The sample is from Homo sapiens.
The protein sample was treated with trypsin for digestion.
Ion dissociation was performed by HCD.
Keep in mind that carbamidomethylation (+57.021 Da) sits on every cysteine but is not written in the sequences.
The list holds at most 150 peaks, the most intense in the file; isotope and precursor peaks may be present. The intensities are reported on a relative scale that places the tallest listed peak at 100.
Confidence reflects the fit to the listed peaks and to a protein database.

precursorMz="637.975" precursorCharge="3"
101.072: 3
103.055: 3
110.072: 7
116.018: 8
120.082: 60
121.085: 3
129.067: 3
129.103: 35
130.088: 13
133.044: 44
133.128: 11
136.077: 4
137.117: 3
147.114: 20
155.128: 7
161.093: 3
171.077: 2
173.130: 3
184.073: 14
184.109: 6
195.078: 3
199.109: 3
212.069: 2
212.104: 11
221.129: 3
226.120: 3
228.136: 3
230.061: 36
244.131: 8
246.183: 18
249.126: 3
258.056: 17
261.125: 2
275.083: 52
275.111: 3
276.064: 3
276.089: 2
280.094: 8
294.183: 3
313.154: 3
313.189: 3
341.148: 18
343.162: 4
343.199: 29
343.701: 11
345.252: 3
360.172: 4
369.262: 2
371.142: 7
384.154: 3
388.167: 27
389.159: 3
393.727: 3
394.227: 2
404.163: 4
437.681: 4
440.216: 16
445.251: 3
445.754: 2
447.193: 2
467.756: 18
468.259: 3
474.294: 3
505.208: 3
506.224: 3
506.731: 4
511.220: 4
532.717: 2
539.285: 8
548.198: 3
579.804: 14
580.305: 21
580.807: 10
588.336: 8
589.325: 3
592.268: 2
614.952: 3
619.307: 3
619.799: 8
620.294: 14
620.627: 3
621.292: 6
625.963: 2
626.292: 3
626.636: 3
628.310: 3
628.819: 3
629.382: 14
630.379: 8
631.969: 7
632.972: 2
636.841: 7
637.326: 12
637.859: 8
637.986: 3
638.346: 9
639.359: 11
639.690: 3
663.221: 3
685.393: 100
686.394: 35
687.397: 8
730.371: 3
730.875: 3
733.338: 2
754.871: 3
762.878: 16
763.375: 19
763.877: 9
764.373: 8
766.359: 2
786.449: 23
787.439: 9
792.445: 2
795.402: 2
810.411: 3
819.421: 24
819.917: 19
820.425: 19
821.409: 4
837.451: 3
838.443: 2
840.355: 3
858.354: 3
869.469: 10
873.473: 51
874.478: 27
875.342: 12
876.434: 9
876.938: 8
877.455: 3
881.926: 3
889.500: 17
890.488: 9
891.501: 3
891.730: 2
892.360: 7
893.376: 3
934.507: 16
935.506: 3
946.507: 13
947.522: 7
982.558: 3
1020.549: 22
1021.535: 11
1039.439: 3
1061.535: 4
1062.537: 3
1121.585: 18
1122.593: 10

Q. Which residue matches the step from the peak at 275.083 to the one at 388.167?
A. The gap amounts to 113.084; the matching residue is leucine or isoleucine (L/I) at residue mass 113.084.

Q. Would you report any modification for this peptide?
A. None to report.

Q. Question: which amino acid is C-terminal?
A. The residue is lysine (K).

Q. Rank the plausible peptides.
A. CNLCDKTFSTPNEVVK
Certainty: near certain

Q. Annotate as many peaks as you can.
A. 120.08 [imm(F)]; 121.09 [imm(F) 13C]; 129.10 [y1-H2O]; 130.09 [y1-NH3]; 133.04 [a1]; 147.11 [y1]; 173.13 [y3(2+)]; 184.11 [int. PN-CO]; 199.11 [int. TP]; 212.10 [int. PN]; 221.13 [int. TF-CO]; 228.14 [int. NL]; 244.13 [int. DK]; 246.18 [y2]; 249.13 [int. TF]; 258.06 [b2-NH3]; 275.08 [b2]; 313.15 [int. TPN]; 341.15 [int. PNE]; 343.16 [int. NEV]; 343.20 [y6(2+)]; 343.70 [y6(2+) 13C]; 345.25 [y3]; 360.17 [a3]; 371.14 [b3-NH3]; 388.17 [b3]; 393.73 [y7(2+)]; 394.23 [y7(2+) 13C]; 404.16 [int. CDK]; 437.68 [b7-H2O(2+)]; 440.22 [int. PNEV]; 474.29 [y4]; 505.21 [int. CDKT]; 511.22 [b8-H2O(2+)]; 539.29 [int. PNEVV]; 548.20 [b4]; 588.34 [y5]; 631.97 [precursor-H2O(3+)]; 663.22 [b5]; 685.39 [y6]; 686.39 [y6 13C]; 687.40 [y6 13C2]; 762.88 [y13(2+)]; 763.38 [y13(2+) 13C]; 763.88 [y13(2+) 13C2]; 764.37 [y13(2+) 13C3]; 786.45 [y7]; 810.41 [y14-H2O(2+)]; 819.42 [y14(2+)]; 819.92 [y14(2+) 13C]; 820.43 [y14(2+) 13C2]; 873.47 [y8]; 874.48 [y8 13C]; 875.34 [b7-NH3]; 876.43 [y15(2+)]; 876.94 [y15(2+) 13C]; 892.36 [b7]; 1020.55 [y9]; 1039.44 [b8]; 1121.59 [y10]; 1122.59 [y10 13C]

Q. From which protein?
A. Zinc finger and BTB domain-containing protein 2 (ZBTB2, Q8N680), residues 450 to 465.

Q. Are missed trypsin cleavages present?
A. Yes, 1: after K6.